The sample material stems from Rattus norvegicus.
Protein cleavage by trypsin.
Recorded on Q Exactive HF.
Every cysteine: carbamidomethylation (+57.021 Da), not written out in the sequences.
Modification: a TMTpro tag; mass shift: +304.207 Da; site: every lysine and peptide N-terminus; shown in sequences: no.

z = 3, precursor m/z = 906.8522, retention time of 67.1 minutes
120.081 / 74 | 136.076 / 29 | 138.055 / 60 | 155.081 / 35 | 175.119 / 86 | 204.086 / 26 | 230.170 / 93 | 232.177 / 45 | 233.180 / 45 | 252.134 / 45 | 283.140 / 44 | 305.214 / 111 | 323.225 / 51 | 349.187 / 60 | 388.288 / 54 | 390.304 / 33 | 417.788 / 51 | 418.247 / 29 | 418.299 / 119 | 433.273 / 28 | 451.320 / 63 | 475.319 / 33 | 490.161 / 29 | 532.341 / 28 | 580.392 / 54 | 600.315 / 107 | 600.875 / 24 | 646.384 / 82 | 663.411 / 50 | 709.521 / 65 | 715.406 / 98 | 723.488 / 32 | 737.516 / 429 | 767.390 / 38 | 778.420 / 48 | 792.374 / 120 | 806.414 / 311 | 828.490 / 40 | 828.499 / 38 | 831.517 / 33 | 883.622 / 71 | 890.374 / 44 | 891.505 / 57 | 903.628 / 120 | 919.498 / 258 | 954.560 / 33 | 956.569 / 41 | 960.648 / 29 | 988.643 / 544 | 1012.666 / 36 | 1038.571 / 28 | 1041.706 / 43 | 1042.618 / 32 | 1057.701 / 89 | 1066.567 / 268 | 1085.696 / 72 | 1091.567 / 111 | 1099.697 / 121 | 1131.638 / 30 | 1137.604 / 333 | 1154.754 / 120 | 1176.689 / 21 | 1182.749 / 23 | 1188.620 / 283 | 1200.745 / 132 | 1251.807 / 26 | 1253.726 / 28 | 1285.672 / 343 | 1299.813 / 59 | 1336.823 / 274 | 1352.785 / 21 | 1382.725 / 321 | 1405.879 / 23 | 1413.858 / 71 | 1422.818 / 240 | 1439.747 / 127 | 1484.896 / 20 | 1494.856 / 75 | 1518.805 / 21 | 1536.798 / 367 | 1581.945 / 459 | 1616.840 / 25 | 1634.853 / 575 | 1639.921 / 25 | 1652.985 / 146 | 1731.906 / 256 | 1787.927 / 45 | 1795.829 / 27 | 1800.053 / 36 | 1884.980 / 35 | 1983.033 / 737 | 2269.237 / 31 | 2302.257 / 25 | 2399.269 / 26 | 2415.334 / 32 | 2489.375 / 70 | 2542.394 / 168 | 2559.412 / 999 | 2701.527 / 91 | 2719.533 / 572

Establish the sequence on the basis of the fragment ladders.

Precursor m/z = 906.8522, charge = 3+, neutral mass = 2717.535 Da.

y ions in order from the C-terminus, measured from water plus a proton (19.018):
y1 175.119: +156.101 = R
y ion 767.390: +592.271 = an unresolved gap
y ion 1091.567: +324.177 = an unresolved gap
y ion 1188.620: +97.053 = P
y ion 1285.672: +97.052 = P
y ion 1382.725: +97.053 = P
y ion 1439.747: +57.022 = G
y ion 1536.798: +97.051 = P
y ion 1787.927: +251.129 = an unresolved gap
y ion 1884.980: +97.053 = P
MH+ exceeds the last y ion by 833.56, corresponding to perhaps K(+304.21) + P, after taking off the terminal +304.21 (order unknown)

Reading the b ions from the N-terminus, with a proton (1.007) as the start:
b1 737.516: +736.509 = K(+304.21) with the terminal +304.21
b ion 988.643: +251.127 = an unresolved gap
b ion 1085.696: +97.053 = P
b ion 1182.749: +97.053 = P
b ion 1336.823: +154.074 = perhaps G + P (order unknown)

Given the precursor mass, the b ion at 737.516 and the y ion at 1884.980 break bonds that are 97.05 apart: P
Given the precursor mass, the b ion at 988.643 and the y ion at 1787.927 break bonds that are 57.02 apart: G

The steps fix KPPGPPPGPPP[gap 324.177][gap 592.271]R, where a mass stands for residues that they leave open.

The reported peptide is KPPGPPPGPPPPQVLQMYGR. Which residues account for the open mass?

PQV weighs 324.180, for the gap of 324.177.
LQMYG weighs 592.268, for the gap of 592.271.
The whole peptide comes to 2717.534 Da, against 2717.535 measured.

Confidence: 0.99
Annotation: y1 at 175.119 | y6 at 767.390 | y9 at 1091.567 | y10 at 1188.620 | y11 at 1285.672 | y12 at 1382.725 | y13 at 1439.747 | y14 at 1536.798 | y17 at 1787.927 | y18 at 1884.980 | b1 at 737.516 | b2^2 at 417.788 | b4 at 988.643 | b5 at 1085.696 | b6 at 1182.749 | b8 at 1336.823 | a1 at 709.521 | a3 at 903.628 | a4 at 960.648 | a5 at 1057.701 | a6 at 1154.754 | PPG internal at 252.134 | PPGP internal at 349.187 | imm(Y) at 136.076 | intact tag at 305.214